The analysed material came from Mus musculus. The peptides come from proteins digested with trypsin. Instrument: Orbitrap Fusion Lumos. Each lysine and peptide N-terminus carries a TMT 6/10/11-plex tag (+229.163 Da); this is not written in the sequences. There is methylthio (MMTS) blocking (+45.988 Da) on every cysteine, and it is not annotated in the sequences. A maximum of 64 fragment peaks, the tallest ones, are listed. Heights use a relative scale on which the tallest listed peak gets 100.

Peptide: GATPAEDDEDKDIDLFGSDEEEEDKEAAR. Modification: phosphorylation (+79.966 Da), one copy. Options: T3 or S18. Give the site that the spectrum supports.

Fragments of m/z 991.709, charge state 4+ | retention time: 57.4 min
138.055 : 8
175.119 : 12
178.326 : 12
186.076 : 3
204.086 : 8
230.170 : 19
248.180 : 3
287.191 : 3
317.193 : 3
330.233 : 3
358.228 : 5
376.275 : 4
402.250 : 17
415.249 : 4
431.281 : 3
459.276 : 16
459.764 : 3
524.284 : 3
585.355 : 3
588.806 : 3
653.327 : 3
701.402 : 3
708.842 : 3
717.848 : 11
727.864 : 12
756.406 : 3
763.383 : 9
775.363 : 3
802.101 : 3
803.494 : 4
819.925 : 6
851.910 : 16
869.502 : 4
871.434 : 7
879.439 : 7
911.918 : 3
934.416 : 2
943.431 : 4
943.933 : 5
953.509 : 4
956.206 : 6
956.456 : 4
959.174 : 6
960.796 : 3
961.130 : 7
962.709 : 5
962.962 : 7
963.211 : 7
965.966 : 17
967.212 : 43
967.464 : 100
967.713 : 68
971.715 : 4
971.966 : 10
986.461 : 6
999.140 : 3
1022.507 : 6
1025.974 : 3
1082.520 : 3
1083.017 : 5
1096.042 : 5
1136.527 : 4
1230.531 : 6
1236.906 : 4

The residue carrying it is S18: GATPAEDDEDKDIDLFGS[+79.9663]DEEEEDKEAAR. S18 fits b(3) at 459.276, b(12)^2+ at 851.910 and b(14)^2+ at 965.966; the alternative, T3, fails to.

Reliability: 99%
Fragment matches: 175.119 (y(1)) | 317.193 (y(3)) | 803.494 (y(5)) | 402.250 (y(5)^2+) | 459.764 (y(6)^2+) | 524.284 (y(7)^2+) | 588.806 (y(8)^2+) | 653.327 (y(9)^2+) | 717.848 (y(10)^2+) | 775.363 (y(11)^2+) | 287.191 (b(1)) | 358.228 (b(2)) | 459.276 (b(3)) | 756.406 (b(6)) | 871.434 (b(7)) | 986.461 (b(8)) | 1230.531 (b(10)) | 851.910 (b(12)^2+) | 965.966 (b(14)^2+) | 1022.507 (b(15)^2+) | 1096.042 (b(16)^2+) | 708.842 (y(10)-18^2+) | 911.918 (y(14)-98^2+) | 1025.974 (y(16)-98^2+) | 1082.520 (y(17)-98^2+) | 330.233 (a(2)) | 431.281 (a(3)) | 967.212 (p-98^4+) | 701.402 (int(DKDI)) | 230.170 (tag ion) | 967.464 (p-98^4+ M+1) | 967.713 (p-98^4+ M+2) | 1083.017 (y(17)-98^2+ M+1)